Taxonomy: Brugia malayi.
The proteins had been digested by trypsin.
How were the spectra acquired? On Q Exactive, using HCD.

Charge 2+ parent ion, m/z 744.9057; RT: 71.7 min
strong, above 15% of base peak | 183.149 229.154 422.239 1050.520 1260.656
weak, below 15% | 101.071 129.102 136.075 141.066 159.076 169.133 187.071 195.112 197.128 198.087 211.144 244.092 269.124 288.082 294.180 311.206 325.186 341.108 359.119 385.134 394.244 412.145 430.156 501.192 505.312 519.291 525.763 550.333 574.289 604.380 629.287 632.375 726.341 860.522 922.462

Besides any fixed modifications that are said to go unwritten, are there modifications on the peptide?
None.

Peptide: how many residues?
Length: 15 residues.

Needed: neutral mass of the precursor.
1487.797 Da, obtained as 2 × (m/z − 1.00728).

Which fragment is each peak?
y2 229.15
int. PPVQ 422.24
b13 1260.66
b11 1050.52
y8 860.52
int. PPVQPI 632.38
b6 501.19
b4 359.12
b2 187.07
int. PVQ 325.19
int. PPV 294.18
b5 430.16
b3 244.09
b12²⁺ 574.29
int. DGD 288.08
Q immonium 101.07
y2-H2O 211.14
int. PV-CO 169.13
b7 629.29
b5-H2O 412.15
b10 922.46
int. PV 197.13
b4-H2O 341.11
a2 159.08
int. PP 195.11
b11²⁺ 525.76
int. PPVQP 519.29
b8 726.34
int. AKPP 394.24

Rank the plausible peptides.
ADGDAAKPPVQPIPL 99%

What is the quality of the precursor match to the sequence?
From the calculated m/z, 744.9065, an error of -1.0 ppm follows.

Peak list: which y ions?
y2 and y8.

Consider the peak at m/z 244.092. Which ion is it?
The peak at m/z 244.092 is assigned to b3, which represents the first 3 residues (ADG), charge 1+.

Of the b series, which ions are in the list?
b2, b3, b4, b5, b6, b7, b8, b10, b11, b12 and b13.